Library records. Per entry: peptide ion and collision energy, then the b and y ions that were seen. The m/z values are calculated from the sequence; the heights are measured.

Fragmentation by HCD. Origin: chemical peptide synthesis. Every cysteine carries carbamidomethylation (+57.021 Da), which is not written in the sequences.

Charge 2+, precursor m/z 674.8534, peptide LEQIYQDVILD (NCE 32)
[134.045, 8] <y1>
[243.134, 13] <b2>
[247.129, 100] <y2>
[360.213, 6] <y3>
[371.193, 53] <b3>
[484.277, 32] <b4>
[574.308, 3] <y5>
[647.340, 25] <b5>
[775.398, 11] <b6>
[890.425, 49] <b7>
[989.494, 33] <b8>
[1102.578, 6] <b9>

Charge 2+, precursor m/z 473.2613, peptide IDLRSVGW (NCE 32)
[205.097, 24] <y1>
[229.118, 13] <b2>
[262.119, 30] <y2>
[498.303, 4] <b4>
[585.336, 10] <b5>
[604.320, 13] <y5>
[684.404, 19] <b6>
[717.404, 62] <y6>
[741.425, 31] <b7>
[832.431, 100] <y7>

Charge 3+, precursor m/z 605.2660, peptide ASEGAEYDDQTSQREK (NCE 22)
[159.076, 21] <b2>
[288.119, 5] <b3>
[345.140, 4] <b4>
[416.178, 5] <b5>
[438.730, 1] <y7++>
[496.244, 1] <y8++>
[545.220, 2] <b6>
[553.757, 9] <y9++>
[635.289, 25] <y10++>
[699.810, 33] <y11++>
[735.329, 19] <y12++>
[763.840, 100] <y13++>
[828.361, 80] <y14++>
[871.877, 17] <y15++>